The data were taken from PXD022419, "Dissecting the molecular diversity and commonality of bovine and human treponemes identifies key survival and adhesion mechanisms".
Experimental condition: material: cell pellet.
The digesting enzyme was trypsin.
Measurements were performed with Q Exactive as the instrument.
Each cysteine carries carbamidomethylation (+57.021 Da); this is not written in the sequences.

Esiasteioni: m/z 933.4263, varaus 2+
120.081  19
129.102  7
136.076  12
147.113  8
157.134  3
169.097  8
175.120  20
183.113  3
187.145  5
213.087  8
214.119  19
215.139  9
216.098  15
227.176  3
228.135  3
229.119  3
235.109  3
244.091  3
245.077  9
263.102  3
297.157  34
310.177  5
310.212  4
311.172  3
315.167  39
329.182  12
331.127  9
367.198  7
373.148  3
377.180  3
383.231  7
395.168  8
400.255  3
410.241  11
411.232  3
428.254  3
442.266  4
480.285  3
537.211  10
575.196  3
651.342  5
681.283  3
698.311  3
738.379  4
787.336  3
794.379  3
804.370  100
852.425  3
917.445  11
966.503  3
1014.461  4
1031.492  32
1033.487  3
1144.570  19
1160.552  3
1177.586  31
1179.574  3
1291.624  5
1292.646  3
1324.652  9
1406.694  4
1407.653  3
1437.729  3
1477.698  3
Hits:
#1 DESGADFLNIPAVCSDR	confident, 99%
Modifications: only the fixed ones; Formula: C77H120N22O30S; Calculated monoisotopic mass: 1864.8261 Da; Error: +6.4 ppm; Explained intensity: 48%; Protein: Transglutaminase-like domain-containing protein (HMPREF9195_02335, A0AA87TDW8); Position in protein: 288-304; Observed mass: 1864.838 Da; Residues the ladder does not order: D1-E2, S3-G4, P11-V13, S15-D16
Fragment assignments:
- 175.120: y1
- 377.180: y3
- 537.211: y4
- 804.370: y7
- 917.445: y8
- 1031.492: y9
- 1144.570: y10
- 1291.624: y11
- 1406.694: y12
- 1477.698: y13
- 245.077: b2
- 575.196: b6
- 787.336: y7-17
- 1014.461: y9-17
- 169.097: internal PA
- 216.098: internal SGA
- 228.135: internal LN
- 235.109: internal DF-28
- 244.091: internal GAD
- 263.102: internal DF
- 331.127: internal SGAD
- 120.081: F immonium
Probable co-eluting peptide: VNTLIFPDLNSGNIGYK/2 at m/z 933.00, with y1 147.113, b2 214.119, y2 310.177, b3 315.167, y3 367.198, b4 428.254, y4 480.285, y6 651.342, y7 738.379, y8 852.425, y11 1177.586, y12 1324.652, y13 1437.729